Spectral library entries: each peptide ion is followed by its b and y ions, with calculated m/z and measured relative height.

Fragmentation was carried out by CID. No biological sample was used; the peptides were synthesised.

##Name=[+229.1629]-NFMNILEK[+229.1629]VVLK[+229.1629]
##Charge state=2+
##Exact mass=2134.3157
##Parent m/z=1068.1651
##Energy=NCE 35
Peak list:
pic 344.213 / 69 b(1)
pic 376.276 / 999 y(1)
pic 489.360 / 482 y(2)
pic 491.282 / 138 b(2)
pic 587.402 / 69 y(6)^2+
pic 588.428 / 276 y(3)
pic 622.322 / 121 b(3)
pic 643.944 / 155 y(7)^2+
pic 687.497 / 207 y(4)
pic 700.486 / 138 y(8)^2+
pic 724.920 / 431 b(8)^2+
pic 736.365 / 413 b(4)
pic 757.508 / 241 y(9)^2+
pic 774.455 / 465 b(9)^2+
pic 823.989 / 603 b(10)^2+
pic 849.449 / 448 b(5)
pic 880.531 / 500 b(11)^2+
pic 896.562 / 310 y(11)^2+
pic 962.533 / 190 b(6)
pic 1044.755 / 362 y(5)
pic 1091.576 / 224 b(7)
pic 1173.797 / 224 y(6)
pic 1286.881 / 276 y(7)
pic 1399.965 / 86 y(8)
pic 1448.834 / 138 b(8)
pic 1514.008 / 138 y(9)
pic 1547.902 / 207 b(9)
pic 1645.049 / 138 y(10)
pic 1646.970 / 258 b(10)
pic 1760.054 / 224 b(11)
pic 1792.117 / 52 y(11)

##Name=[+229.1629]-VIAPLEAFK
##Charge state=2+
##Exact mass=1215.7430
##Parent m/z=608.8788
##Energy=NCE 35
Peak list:
pic 294.181 / 270 y(2)
pic 304.176 / 10 y(5)^2+
pic 329.239 / 230 b(1)
pic 365.218 / 300 y(3)
pic 442.323 / 190 b(2)
pic 444.763 / 20 y(8)^2+
pic 494.261 / 130 y(4)
pic 513.360 / 999 b(3)
pic 704.398 / 150 y(6)
pic 723.497 / 420 b(5)
pic 775.435 / 100 y(7)
pic 852.539 / 819 b(6)
pic 888.519 / 250 y(8)
pic 923.576 / 989 b(7)
pic 1070.645 / 420 b(8)

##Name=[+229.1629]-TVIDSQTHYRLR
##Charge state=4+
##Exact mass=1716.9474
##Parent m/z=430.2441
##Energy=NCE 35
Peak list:
pic 175.119 / 50 y(1)
pic 222.656 / 20 y(3)^2+
pic 282.496 / 20 y(6)^3+
pic 288.203 / 30 y(2)
pic 304.187 / 40 y(4)^2+
pic 331.218 / 380 b(1)
pic 354.193 / 330 y(8)^3+
pic 392.535 / 260 y(9)^3+
pic 423.241 / 180 y(6)^2+
pic 430.230 / 20 y(10)^3+
pic 444.304 / 20 y(3)
pic 477.591 / 40 b(10)^3+
pic 487.270 / 260 y(7)^2+
pic 515.286 / 50 b(11)^3+
pic 530.786 / 430 y(8)^2+
pic 543.370 / 190 b(3)
pic 556.301 / 10 b(8)^2+
pic 588.299 / 999 y(9)^2+
pic 644.841 / 40 y(10)^2+
pic 658.397 / 150 b(4)
pic 694.376 / 10 y(11)^2+

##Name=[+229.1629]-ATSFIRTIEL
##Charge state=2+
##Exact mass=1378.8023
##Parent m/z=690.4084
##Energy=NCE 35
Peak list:
pic 301.207 / 80 b(1)
pic 374.229 / 10 y(3)
pic 402.255 / 40 b(2)
pic 453.274 / 180 b(6)^2+
pic 489.287 / 90 b(3)
pic 503.798 / 70 b(7)^2+
pic 560.340 / 170 b(8)^2+
pic 624.861 / 999 b(9)^2+
pic 631.377 / 40 y(5)
pic 636.355 / 180 b(4)
pic 744.461 / 30 y(6)
pic 749.440 / 150 b(5)
pic 891.530 / 50 y(7)
pic 905.541 / 10 b(6)
pic 978.562 / 80 y(8)
pic 1079.609 / 160 y(9)
pic 1119.672 / 20 b(8)

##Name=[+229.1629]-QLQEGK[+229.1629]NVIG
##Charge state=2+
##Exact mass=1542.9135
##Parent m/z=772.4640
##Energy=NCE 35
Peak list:
pic 358.229 / 140 b(1)
pic 471.313 / 90 b(2)
pic 571.850 / 120 b(6)^2+
pic 599.371 / 110 b(3)
pic 628.872 / 529 b(7)^2+
pic 678.406 / 999 b(8)^2+
pic 728.414 / 230 b(4)
pic 734.948 / 769 b(9)^2+
pic 759.493 / 20 y(5)
pic 785.435 / 20 b(5)
pic 816.514 / 230 y(6)
pic 945.557 / 100 y(7)
pic 1073.615 / 120 y(8)
pic 1142.693 / 10 b(6)
pic 1186.699 / 170 y(9)

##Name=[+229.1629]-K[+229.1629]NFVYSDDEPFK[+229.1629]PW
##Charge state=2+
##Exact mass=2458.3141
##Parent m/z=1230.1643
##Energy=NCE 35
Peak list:
pic 574.303 / 20 y(7)^2+
pic 587.428 / 70 b(1)
pic 656.869 / 10 b(7)^2+
pic 659.408 / 40 y(3)
pic 701.471 / 60 b(2)
pic 714.382 / 50 b(8)^2+
pic 778.904 / 30 b(9)^2+
pic 806.476 / 30 y(4)
pic 827.430 / 10 b(10)^2+
pic 848.539 / 100 b(3)
pic 900.964 / 20 b(11)^2+
pic 903.529 / 280 y(5)
pic 947.608 / 160 b(4)
pic 1032.572 / 220 y(6)
pic 1079.593 / 999 b(12)^2+
pic 1110.671 / 120 b(5)
pic 1128.119 / 40 b(13)^2+
pic 1147.599 / 210 y(7)
pic 1197.703 / 60 b(6)
pic 1262.625 / 20 y(8)
pic 1312.730 / 370 b(7)
pic 1349.657 / 60 y(9)
pic 1427.757 / 699 b(8)
pic 1512.721 / 80 y(10)
pic 1556.800 / 290 b(9)
pic 1611.789 / 30 y(11)
pic 1758.858 / 20 y(12)
pic 1800.921 / 80 b(11)
pic 1872.901 / 40 y(13)